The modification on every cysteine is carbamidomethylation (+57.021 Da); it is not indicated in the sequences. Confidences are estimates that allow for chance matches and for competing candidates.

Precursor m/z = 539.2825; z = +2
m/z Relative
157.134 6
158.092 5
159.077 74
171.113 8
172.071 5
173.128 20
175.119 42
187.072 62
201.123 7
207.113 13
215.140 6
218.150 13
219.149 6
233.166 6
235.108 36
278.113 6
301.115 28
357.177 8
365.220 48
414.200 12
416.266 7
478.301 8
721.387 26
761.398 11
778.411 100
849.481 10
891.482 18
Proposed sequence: DALGNEIFAK (98%)
Modifications: none
Explained intensity: 68%
Bond coverage: 6 of 9
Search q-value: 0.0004
Neutral mass: 1076.550 Da
Marked peaks: a2 159.077, internal LG 171.113, internal GN 172.071, b2 187.072, y2-NH3 201.123, y2 218.150, internal GNE 301.115, b4 357.177, y3 365.220, internal LGNE 414.200, y4 478.301, y6 721.387, y7 778.411

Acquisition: The study asks how marine diatoms respond at the proteome level to scarce zinc and cobalt, and identifies two Zn/Co responsive proteins (ZCRP-A and ZCRP-B). In this dataset, Thalassiosira pseudonana cultures grown with added zinc (no cobalt) or with a range of added cobalt (no zinc) were analysed by label-free global proteomics. Sample details: organism: Thalassiosira pseudonana; strain: CCMP1335; material: whole cells; treatment: cobalt added (no zinc); time: log phase; medium: EDTA-buffered trace metal seawater medium. Protease used: trypsin. For these measurements the instrument was Q Exactive.